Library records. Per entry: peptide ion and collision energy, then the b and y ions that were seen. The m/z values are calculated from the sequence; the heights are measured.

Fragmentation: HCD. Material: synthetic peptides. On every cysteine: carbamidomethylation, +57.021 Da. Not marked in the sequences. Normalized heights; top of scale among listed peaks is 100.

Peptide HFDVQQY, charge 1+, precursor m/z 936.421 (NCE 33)
182.081	7	y1
285.135	96	b2
310.140	7	y2
400.162	100	b3
438.198	3	y3
499.230	72	b4
627.289	51	b5
652.294	2	y5
755.347	21	b6

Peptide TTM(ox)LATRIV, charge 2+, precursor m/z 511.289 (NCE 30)
118.086	5	y1
203.103	31	b2
231.170	4	y2
350.138	20	b3
387.271	10	y3
396.208	20	b7^2+
410.241	33	y7^2+
452.750	4	b8^2+
460.765	17	y8^2+
463.222	7	b4
488.319	40	y4
559.356	100	y5
672.440	91	y6
791.408	7	b7
819.476	65	y7
904.492	3	b8
920.523	3	y8

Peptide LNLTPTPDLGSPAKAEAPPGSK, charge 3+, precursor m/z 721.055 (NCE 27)
228.134	38	b2
341.218	14	b3
388.219	3	y4
442.266	12	b4
485.272	12	y5
556.309	5	y6
655.359	5	y14^2+
685.352	1	y7
756.389	2	y8
761.399	37	y16^2+
811.923	6	y17^2+
852.446	2	b8
860.449	100	y18^2+
910.973	26	y19^2+
967.515	11	y20^2+
1024.537	2	y21^2+
1052.573	5	y11
1139.605	1	y12
1196.627	3	y13
1309.711	1	y14
1521.791	2	y16

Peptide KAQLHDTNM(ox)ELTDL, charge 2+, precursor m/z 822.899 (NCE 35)
132.102	10	y1
200.139	7	b2
247.129	32	y2
328.198	14	b3
348.177	16	y3
397.711	3	b7^2+
441.282	19	b4
454.733	32	b8^2+
461.261	2	y4
528.251	75	b9^2+
578.341	43	b5
592.772	100	b10^2+
649.314	18	b11^2+
693.368	28	b6
699.838	4	b12^2+
757.351	5	b13^2+
794.416	13	b7
908.458	20	b8
1055.494	7	b9
1184.536	14	b10
1297.620	4	b11

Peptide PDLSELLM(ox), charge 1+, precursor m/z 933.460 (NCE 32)
166.053	46	y1
213.087	100	b2
279.137	45	y2
326.171	80	b3
392.221	23	y3
413.203	40	b4
542.246	96	b5
655.330	96	b6
768.414	16	b7

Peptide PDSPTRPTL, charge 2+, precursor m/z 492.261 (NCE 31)
132.102	12	y1
213.087	55	b2
233.150	1	y2
300.119	19	b3
327.664	2	b6^2+
330.202	7	y3
342.706	8	y6^2+
376.190	1	b7^2+
386.222	1	y7^2+
426.714	2	b8^2+
486.303	4	y4
587.351	12	y5
654.321	3	b6
684.404	69	y6
771.436	100	y7
852.421	3	b8
886.463	76	y8

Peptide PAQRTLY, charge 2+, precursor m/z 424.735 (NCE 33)
169.097	9	b2
182.081	12	y1
227.132	2	b4^2+
277.656	9	b5^2+
295.165	2	y2
297.156	1	b3
334.198	3	b6^2+
453.257	3	b4
552.314	6	y4
554.305	8	b5
667.389	7	b6
680.373	38	y5
751.410	100	y6

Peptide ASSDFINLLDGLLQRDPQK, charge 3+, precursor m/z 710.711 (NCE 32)
147.113	7	y1
159.076	39	b2
246.108	2	b3
275.171	4	y2
361.135	15	b4
372.224	100	y3
442.751	2	y7^2+
487.251	5	y4
508.204	10	b5
527.804	22	y9^2+
585.317	11	y10^2+
621.288	3	b6
641.859	33	y11^2+
643.352	11	y5
698.401	24	y12^2+
755.423	98	y13^2+
771.411	12	y6
811.965	66	y14^2+
848.415	2	b8
884.495	14	y7
885.499	47	y15^2+
943.013	26	y16^2+
986.529	42	y17^2+
997.579	3	y8
1030.045	9	y18^2+
1054.600	29	y9
1169.627	23	y10
1282.711	13	y11
1395.795	3	y12
1509.838	4	y13

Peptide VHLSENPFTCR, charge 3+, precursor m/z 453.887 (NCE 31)
175.119	14	y1
218.602	1	y3^2+
237.135	37	b2
283.650	1	b5^2+
335.150	12	y2
340.663	49	y5^2+
350.219	30	b3
436.197	100	y3
437.251	8	b4
562.264	2	y9^2+
566.293	16	b5
583.266	67	y4
680.336	90	b6

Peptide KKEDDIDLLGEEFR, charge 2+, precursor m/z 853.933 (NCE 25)
637.294	33	y5
789.886	100	y13^2+
844.405	67	b7
863.462	67	y7
978.489	33	y8
1206.600	33	y10

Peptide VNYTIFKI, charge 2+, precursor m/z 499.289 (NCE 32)
132.102	15	y1
214.119	100	b2
260.197	86	y2
377.182	12	b3
407.265	69	y3
478.230	5	b4
520.349	35	y4
621.397	46	y5
784.460	62	y6
898.503	60	y7